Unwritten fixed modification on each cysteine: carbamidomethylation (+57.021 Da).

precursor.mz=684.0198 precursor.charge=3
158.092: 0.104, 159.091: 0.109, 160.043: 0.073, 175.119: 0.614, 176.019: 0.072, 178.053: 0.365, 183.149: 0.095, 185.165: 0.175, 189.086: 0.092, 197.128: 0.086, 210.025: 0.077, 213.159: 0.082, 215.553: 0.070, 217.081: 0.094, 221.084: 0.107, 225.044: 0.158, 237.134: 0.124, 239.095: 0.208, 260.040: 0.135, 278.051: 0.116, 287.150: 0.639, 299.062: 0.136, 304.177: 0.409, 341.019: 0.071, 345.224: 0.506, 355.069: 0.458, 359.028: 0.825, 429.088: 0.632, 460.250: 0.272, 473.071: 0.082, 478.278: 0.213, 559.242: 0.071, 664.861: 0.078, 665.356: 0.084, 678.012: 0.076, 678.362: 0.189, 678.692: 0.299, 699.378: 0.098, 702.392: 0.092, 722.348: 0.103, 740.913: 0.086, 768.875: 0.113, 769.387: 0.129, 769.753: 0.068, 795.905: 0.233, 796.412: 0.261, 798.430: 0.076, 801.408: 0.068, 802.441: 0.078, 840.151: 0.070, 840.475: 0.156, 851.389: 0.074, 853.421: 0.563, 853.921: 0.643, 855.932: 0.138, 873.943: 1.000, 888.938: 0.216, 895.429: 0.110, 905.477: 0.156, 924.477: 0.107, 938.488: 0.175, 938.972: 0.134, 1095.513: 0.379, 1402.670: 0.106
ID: FRPLTSPRPFEFDDAVR (0.99)
Bond coverage: 10 of 16; Protein match: Uncharacterized protein (FRAAL0247, Q0RU20); Protein positions: 185-201; Protein's organism: Frankia alni
Explained peaks:
* 158.092 = y(1)-NH3
* 175.119 = y(1)
* 189.086 = TS internal
* 287.150 = b(2)-NH3
* 304.177 = b(2)
* 345.224 = y(3)
* 460.250 = y(4)
* 478.278 = b(8)++
* 664.861 = b(11)++
* 678.012 = parent-H2O+++
* 702.392 = b(6)
* 722.348 = y(6)
* 768.875 = y(13)++
* 795.905 = b(13)++
* 796.412 = b(13)++ M+1
* 851.389 = y(7)
* 853.421 = b(14)++
* 853.921 = b(14)++ M+1
* 873.943 = y(15)++
* 888.938 = b(15)++
* 1095.513 = y(9)

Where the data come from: The specimen is from Frankia alni ACN14a. Recorded for this sample: strain: ACN14a. Digestion: trypsin. The measurements were made on Q Exactive.